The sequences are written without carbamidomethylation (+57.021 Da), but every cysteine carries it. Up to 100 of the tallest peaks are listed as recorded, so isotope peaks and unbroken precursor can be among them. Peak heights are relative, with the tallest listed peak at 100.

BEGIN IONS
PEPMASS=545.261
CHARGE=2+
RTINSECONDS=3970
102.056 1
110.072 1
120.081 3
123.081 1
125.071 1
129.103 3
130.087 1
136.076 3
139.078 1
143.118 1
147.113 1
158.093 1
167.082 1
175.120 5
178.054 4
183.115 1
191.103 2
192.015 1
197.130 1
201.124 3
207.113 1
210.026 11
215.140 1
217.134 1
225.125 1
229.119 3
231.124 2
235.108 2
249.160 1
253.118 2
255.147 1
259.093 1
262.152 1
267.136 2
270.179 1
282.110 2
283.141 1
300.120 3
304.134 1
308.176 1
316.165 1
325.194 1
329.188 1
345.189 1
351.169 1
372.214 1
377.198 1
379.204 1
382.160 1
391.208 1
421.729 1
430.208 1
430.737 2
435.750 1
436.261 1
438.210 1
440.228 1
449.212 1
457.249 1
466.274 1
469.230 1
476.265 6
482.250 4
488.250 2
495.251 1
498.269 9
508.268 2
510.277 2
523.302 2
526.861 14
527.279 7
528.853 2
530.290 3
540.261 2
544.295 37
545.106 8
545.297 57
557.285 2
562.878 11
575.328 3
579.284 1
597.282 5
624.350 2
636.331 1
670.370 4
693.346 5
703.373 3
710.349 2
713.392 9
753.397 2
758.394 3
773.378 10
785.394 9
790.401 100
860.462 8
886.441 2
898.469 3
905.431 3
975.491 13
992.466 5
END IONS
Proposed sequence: PSDPGQFWR
Confidence in the match: 99%
Next best: none close
Modifications: none
Calculated monoisotopic mass: 1088.5039 Da
Bond coverage: 7 of 8
Protein: Mitochondrial NADH:ubiquinone oxidoreductase 23 kDa subunit (CHLRE_14g617826v5, Q6QAY4)
Residues whose order the peaks leave open: F7-W8
Explained peaks: 175.120 is y1, 508.268 is y3, 636.331 is y4, 693.346 is y5, 790.401 is y6, 905.431 is y7, 992.466 is y8, 300.120 is b3, 158.093 is y1-NH3, 773.378 is y6-NH3, 167.082 is b2-H2O, 282.110 is b3-H2O, 283.141 is internal PGQ, 430.208 is internal PGQF, 120.081 is imm(F)

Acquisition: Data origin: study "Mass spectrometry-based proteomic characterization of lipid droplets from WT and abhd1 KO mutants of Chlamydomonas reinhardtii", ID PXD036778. Sampled organism(s): Chlamydomonas reinhardtii. Digest: trypsin. Run on Q Exactive HF.